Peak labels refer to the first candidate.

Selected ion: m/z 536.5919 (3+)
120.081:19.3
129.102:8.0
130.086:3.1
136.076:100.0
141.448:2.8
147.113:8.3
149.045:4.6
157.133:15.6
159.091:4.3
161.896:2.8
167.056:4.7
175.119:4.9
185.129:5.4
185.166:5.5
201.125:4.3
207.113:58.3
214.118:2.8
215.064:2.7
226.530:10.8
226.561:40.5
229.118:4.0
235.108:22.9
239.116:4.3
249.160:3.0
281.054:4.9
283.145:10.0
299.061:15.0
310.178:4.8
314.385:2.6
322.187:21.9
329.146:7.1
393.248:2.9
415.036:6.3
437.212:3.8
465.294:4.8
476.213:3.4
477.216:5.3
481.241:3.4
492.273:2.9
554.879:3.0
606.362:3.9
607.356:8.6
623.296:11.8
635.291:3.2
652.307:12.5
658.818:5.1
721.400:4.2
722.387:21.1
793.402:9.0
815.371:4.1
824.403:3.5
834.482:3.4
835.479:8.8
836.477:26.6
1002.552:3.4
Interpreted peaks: 175.119 y1, 322.187 y2, 437.212 y3, 623.296 y4, 793.402 y6, 239.116 b2, 481.241 b4, 652.307 b6, 815.371 b7, 120.081 imm F, 136.076 imm Y, 159.091 imm W
Sequence: HTLENGYAVWDFR
Match probability: 0.99
Modified residues: none
Chemical formula: C74H102N20O21
Theoretical neutral mass: 1606.7528 Da
Error: +0.6 ppm
Backbone bonds with an ion: 8 of 12
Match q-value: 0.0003
Precursor neutral mass: 1606.754 Da
Order not shown by the fragments: H1-T2, L3-E4, N5-G6, A8-V9

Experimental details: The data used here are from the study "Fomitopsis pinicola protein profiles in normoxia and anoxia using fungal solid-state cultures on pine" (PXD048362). Organism(s): Fomitopsis pinicola. The protease used was trypsin. The instrument in this experiment was Orbitrap Exploris 480.